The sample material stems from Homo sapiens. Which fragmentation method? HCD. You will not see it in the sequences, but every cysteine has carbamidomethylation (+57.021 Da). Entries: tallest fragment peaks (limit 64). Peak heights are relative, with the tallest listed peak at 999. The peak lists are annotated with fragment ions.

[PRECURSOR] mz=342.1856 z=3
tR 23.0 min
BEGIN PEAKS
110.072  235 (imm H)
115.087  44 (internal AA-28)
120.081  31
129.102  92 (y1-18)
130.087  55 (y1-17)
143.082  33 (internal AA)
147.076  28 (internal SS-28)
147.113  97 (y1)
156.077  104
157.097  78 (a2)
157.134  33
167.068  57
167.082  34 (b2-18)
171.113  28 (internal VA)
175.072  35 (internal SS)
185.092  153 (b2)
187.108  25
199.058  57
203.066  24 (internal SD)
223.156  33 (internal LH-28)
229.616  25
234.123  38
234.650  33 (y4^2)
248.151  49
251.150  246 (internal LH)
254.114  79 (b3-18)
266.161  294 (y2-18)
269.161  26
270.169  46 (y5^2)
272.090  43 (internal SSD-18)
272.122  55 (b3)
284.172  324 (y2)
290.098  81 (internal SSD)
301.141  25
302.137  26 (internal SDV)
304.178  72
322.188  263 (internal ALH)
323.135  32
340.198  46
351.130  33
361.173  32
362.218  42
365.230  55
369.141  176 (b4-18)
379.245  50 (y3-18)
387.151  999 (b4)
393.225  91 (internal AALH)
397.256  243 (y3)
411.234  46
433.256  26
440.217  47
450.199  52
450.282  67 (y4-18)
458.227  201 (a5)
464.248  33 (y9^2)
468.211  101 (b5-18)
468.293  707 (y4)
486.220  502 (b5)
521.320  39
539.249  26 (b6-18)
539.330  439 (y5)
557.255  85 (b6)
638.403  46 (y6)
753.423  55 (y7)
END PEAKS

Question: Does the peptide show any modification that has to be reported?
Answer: Negative.

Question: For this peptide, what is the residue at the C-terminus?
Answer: Lysine (K).

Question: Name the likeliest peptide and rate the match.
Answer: PSSDVAALHK
Assignment confidence: very strong

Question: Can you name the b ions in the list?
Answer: b2, b3, b4, b5 and b6.

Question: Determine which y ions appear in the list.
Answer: y1, y2, y3, y4, y5, y6, y7 and y9.